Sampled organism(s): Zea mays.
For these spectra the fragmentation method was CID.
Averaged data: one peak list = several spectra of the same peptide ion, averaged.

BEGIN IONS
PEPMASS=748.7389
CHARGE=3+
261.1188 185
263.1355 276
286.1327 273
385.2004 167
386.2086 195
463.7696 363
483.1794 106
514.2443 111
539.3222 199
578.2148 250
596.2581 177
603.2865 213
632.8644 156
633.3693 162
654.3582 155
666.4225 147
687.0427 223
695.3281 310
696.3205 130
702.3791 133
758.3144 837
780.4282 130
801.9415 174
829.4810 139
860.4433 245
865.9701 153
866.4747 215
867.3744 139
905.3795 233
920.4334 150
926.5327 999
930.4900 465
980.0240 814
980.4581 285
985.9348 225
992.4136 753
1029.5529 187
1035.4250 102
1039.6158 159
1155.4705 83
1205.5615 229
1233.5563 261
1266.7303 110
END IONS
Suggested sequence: DAVVEESHLPQLPYLHAVVK
Confidence in the match: 99%
Not ruled out: none
Share of listed intensity explained: 51%; Backbone bonds with an ion: 10 of 19; Order taken from the database: D1-A2, E6-H8, P10-Q11, L15-K20
Explained peaks: 666.4225 = y6; 829.4810 = y7; 926.5327 = y8; 463.7696 = y8^2; 1039.6158 = y9; 632.8644 = y11^2; 865.9701 = y15^2; 930.4900 = y16^2; 980.0240 = y17^2; 1029.5529 = y18^2; 286.1327 = b3; 385.2004 = b4; 514.2443 = b5; 867.3744 = b8; 980.4581 = b9; 1205.5615 = b11; 603.2865 = b11^2; 261.1188 = internal-PY; 483.1794 = internal-EESH; 633.3693 = y11^2 M+1; 866.4747 = y15^2 M+1